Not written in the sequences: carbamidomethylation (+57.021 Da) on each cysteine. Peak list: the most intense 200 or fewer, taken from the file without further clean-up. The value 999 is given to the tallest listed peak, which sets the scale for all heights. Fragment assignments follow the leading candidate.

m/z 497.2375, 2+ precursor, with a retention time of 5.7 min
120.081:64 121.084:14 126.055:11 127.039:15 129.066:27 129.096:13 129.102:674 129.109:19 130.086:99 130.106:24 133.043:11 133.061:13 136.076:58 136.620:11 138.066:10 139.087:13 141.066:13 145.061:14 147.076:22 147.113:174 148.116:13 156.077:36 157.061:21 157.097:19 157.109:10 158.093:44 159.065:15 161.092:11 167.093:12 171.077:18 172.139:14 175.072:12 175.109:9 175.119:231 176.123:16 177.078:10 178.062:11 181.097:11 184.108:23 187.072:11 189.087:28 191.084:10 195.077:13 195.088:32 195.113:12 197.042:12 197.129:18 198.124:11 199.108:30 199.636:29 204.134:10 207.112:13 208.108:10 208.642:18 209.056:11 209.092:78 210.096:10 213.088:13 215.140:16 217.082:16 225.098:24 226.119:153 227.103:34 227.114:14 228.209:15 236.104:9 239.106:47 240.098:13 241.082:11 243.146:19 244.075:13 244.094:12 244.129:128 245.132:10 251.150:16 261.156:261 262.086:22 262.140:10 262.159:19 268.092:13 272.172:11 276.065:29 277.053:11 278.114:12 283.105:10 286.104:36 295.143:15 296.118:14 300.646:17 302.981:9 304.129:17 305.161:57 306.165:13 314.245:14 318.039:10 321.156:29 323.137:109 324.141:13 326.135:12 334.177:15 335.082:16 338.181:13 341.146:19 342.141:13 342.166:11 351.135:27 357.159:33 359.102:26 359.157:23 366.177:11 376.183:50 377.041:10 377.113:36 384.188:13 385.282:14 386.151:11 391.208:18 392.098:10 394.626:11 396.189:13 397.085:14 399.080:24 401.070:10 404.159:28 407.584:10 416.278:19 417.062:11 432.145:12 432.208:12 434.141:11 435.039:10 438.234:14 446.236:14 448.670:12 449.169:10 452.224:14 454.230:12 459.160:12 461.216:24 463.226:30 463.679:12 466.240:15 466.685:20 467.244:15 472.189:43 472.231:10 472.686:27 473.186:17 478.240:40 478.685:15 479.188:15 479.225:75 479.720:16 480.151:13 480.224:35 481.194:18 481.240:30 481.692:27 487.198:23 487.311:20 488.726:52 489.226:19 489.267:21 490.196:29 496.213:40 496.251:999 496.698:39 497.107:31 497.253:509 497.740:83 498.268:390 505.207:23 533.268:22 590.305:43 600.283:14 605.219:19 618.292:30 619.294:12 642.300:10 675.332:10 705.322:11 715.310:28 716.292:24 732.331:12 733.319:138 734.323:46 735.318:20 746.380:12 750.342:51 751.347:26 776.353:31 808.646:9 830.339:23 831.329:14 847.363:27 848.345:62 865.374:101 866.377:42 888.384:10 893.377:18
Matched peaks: 147.11 y1; 261.16 y2; 376.18 y3; 489.27 y4; 750.34 y6; 865.37 y7; 244.13 b2; 404.16 b3; 505.21 b4; 618.29 b5; 733.32 b6; 847.36 b7; 129.10 y1-18; 130.09 y1-17; 243.15 y2-18; 359.16 y3-17; 732.33 y6-18; 848.35 y7-17; 226.12 b2-18; 227.10 b2-17; 386.15 b3-18; 487.20 b4-18; 600.28 b5-18; 300.65 b5-18^2; 715.31 b6-18; 716.29 b6-17; 830.34 b7-17; 705.32 a6; 488.73 prec-17^2; 359.10 internal DCT-18; 377.11 internal DCT; 490.20 internal DCTL; 133.04 C(cam) immonium; 130.11 y1-18+i; 148.12 y1+i; 245.13 b2+i; 262.16 y2+i; 489.23 prec-17^2+i; 619.29 b5+i; 734.32 b6+i; 751.35 y6+i; 866.38 y7+i
Proposed sequence: KDCTLDNK (confidence 0.99)
Mods: only the fixed ones
Calculated monoisotopic mass: 992.4597 Da
Backbone bonds with an ion: 7 of 7
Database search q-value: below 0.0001
Protein: Protein-tyrosine kinase 2-beta (PTK2B, Q14289)
Location: 461-468
Measured neutral mass: 992.460 Da

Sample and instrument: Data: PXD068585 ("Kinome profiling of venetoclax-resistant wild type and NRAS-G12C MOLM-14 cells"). The origin of the sample is Homo sapiens. The study asks how acute myeloid leukemia cells become resistant to venetoclax and gilteritinib, with RAS pathway stimulation as the suspected cause. Kinome profiling by multiplexed kinase inhibitor bead enrichment compared MOLM-14 cells with wild type or G12C-mutant NRAS, either treatment-naive or venetoclax resistant. Conditions of this sample: strain: MOLM-14; material: cells; genotype: NRAS G12C; extract: multiplexed kinase inhibitor bead enrichment. Digest: trypsin. Data were collected with HCD fragmentation on Q Exactive HF.